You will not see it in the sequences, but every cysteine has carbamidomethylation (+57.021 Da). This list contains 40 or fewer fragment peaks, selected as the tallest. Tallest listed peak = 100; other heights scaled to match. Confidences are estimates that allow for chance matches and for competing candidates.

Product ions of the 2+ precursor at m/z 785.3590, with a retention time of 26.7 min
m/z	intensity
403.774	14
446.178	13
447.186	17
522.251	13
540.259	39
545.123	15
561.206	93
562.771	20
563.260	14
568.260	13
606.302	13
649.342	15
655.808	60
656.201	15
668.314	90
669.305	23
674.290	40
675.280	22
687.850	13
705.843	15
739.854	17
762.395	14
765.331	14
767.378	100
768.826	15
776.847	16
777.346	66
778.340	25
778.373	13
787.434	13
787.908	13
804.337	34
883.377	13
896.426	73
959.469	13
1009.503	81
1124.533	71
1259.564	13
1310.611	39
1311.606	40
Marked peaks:
b3 446.178
y4-H2O 522.251
y4 540.259
b4 561.206
y9++ 562.771
y10++ 655.808
y5 668.314
b5 674.290
y6 767.378
prec-NH3++ 776.847
y7 896.426
y8 1009.503
y9 1124.533
y10 1310.611
y10 13C 1311.606
Peptide call: CVWDIEVQNNHR
Confidence: confident
Close rivals: none found
Mods: only the fixed ones | Elemental formula: C66H100N22O21S | Calculated mass: 1568.7154 Da | Error: -7.6 ppm | Share of listed intensity explained: 64% | Backbone bonds with an ion: 7 of 11 | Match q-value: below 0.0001 | Neutral mass: 1568.703 Da | Residues the ladder does not order: C1-V2, N9-R12

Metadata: Conditions of this sample: organism: Macaca fascicularis; material: sperm. The protease here was trypsin. Acquisition was done on timsTOF Pro.